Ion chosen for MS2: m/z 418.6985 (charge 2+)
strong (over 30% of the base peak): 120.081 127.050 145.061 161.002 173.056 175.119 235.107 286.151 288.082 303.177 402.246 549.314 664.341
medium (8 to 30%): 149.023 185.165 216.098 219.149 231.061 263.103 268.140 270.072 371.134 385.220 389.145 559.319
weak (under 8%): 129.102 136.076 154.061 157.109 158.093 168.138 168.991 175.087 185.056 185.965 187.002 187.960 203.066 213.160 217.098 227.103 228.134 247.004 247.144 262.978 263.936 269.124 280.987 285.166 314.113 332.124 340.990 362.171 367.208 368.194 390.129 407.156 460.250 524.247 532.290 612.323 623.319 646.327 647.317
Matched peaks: y1+ (175.119); y2+ (303.177); y3+ (402.246); y4+ (549.314); y5+ (664.341); b2+ (173.056); b3+ (288.082); y1-H2O+ (157.109); y1-NH3+ (158.093); y2-H2O+ (285.166); y2-NH3+ (286.151); y3-NH3+ (385.220); y4-NH3+ (532.290); y5-H2O+ (646.327); y5-NH3+ (647.317); b3-H2O+ (270.072); a2+ (145.061); internal DD-CO (203.066); internal FV-CO (219.149); internal VQ (228.134); internal DD (231.061); internal DF-CO (235.107); internal FV (247.144); internal DF (263.103); internal DFV (362.171); Imm-F (120.081)
Call: GDDFVQR
Conf.: almost certain
Calculated monoisotopic mass: 835.3824 Da
Explained intensity: 66%
Protein match: EF-hand domain-containing protein (PTSG_00964, F2TY02)
Species: Salpingoeca rosetta
Stretches of unproven order: G1-D2

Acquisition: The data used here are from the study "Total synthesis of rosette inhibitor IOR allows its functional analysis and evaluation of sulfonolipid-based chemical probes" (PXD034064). The study examines the function and protein binding partners of the bacterial sulfonolipid IOR-1A, an inhibitor of rosette formation in the choanoflagellate Salpingoeca rosetta. Synthetic photoaffinity IOR probes were applied to live cells or lysates of S. rosetta and of the bacteria Algoriphagus machipongonensis and Echinicola pacifica. After UV crosslinking, probe-bound proteins were enriched and identified by chemical proteomics. The digesting enzyme was trypsin.